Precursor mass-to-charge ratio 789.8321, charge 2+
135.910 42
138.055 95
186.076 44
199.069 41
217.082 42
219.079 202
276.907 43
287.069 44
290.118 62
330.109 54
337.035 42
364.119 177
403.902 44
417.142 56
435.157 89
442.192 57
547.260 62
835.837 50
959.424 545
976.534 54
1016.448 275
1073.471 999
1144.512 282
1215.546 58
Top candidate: SEM[Oxidation]AAGGPGGGGSSGGGGGR, fairly confident
Molecular formula: C58H95N23O27S; Mass error: +0.5 ppm; Explained intensity: 85%
Peak assignments: {"b_2-H2O": 199.069, "b_2": 217.082, "int M[Oxidation]A": 219.079, "int M[Oxidation]AA": 290.118, "b_3": 364.119, "b_4-H2O": 417.142, "b_4": 435.157, "b_5-CH4SO": 442.192, "y_7": 547.260, "y_13": 959.424, "y_14": 1016.448, "y_15": 1073.471, "y_16": 1144.512, "y_17": 1215.546}

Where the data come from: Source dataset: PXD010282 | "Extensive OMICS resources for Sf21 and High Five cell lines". The study covers Spodoptera frugiperda and Trichoplusia ni. Recorded for this sample: strain: Sf21; material: cells; extract: tryptic peptides, high pH reversed-phase prefractionated; method: MaxQuant Andromeda peak list, HCD FTMS. Protein cleavage by trypsin. Multiply charged fragments may be listed at their singly charged m/z, since the data were charge-deconvoluted.